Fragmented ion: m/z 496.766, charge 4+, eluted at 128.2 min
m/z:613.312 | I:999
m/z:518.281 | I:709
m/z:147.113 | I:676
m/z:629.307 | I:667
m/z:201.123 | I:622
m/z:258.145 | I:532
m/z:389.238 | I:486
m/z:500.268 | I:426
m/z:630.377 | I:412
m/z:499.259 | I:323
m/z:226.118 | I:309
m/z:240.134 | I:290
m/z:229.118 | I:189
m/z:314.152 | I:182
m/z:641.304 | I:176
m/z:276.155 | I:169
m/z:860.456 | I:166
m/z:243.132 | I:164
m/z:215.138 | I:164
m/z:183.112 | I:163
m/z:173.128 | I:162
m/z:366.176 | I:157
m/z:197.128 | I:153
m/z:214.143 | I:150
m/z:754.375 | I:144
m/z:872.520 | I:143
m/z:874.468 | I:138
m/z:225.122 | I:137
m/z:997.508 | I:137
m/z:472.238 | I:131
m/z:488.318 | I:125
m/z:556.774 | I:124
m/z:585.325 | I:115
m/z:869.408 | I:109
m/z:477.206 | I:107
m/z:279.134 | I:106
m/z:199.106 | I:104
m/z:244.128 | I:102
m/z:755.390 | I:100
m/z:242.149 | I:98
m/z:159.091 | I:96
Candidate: LDKDLFQHIDIQELEK [very strong, 99%]
Modified residues: none; Chemical formula: C89H142N22O29; Calculated monoisotopic mass: 1983.0313 Da; Intensity explained: 69%; Taxon: Saccharomyces cerevisiae; Observed mass: 1983.035 Da
Identified fragments:
  147.113 y1+
  276.155 y2+
  389.238 y3+
  518.281 y4+
  229.118 b2+
  472.238 b4+
  585.325 b5+
  860.456 b7+
  997.508 b8+
  499.259 b8++
  613.312 b10++
  258.145 y2-H2O+
  500.268 y4-H2O+
  629.307 y5-NH3+
  201.123 a2+
  215.138 EL-CO internal
  225.122 EL-H2O internal
  242.149 IQ internal
  243.132 EL internal
  244.128 DK internal
  366.176 HID internal

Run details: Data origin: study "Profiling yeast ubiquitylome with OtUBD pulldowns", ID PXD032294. Sample from Saccharomyces cerevisiae. Conditions of this sample: material: whole cell lysate, affinity pulldown eluate; medium: YPD; time: mid-exponential phase. Enzyme: trypsin. The spectra were recorded on Q Exactive.